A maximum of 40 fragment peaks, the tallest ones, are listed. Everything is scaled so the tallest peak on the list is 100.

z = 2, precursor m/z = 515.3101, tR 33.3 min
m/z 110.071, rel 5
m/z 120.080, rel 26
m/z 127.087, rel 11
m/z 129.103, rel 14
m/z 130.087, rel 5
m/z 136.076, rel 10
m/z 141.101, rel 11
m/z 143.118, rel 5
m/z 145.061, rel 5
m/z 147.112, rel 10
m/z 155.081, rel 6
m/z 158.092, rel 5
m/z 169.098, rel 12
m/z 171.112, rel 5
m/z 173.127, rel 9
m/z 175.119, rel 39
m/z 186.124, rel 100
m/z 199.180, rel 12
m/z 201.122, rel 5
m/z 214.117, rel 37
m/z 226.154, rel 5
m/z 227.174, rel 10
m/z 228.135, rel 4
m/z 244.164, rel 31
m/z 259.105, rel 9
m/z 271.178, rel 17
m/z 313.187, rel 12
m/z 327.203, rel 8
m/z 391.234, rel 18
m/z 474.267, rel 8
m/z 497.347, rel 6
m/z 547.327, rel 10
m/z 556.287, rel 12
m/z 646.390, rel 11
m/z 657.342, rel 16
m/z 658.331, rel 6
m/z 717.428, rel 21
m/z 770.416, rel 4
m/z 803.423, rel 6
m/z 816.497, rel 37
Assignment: NVVAVGVFPK
How sure: 0.99
Calculated mass: 1028.6019 Da
Error: +3.7 ppm
Explained intensity: 62%
Bonds covered: 7 of 9
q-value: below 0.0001
Observed mass: 1028.606 Da
Stretches of unproven order: N1-V2, G6-V7
Peak identities: 120.080 is immonium F; 129.103 is y1-H2O; 130.087 is y1-NH3; 143.118 is VA-CO internal; 147.112 is y1; 171.112 is VA internal; 186.124 is a2; 214.117 is b2; 226.154 is y2-H2O; 228.135 is AVG internal; 244.164 is y2; 313.187 is b3; 327.203 is VAVG internal; 391.234 is y3; 547.327 is y5; 646.390 is y6; 717.428 is y7; 816.497 is y8

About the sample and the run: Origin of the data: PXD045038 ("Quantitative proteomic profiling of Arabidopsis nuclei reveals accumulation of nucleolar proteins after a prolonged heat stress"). Taxonomy: Arabidopsis thaliana. The sample: strain: Col-0; material: seedling nuclei; time: 15-day-old seedlings; medium: MS medium with 1% sucrose; extract: nuclear protein extract. Digest: trypsin. Acquisition was done on Q Exactive Plus.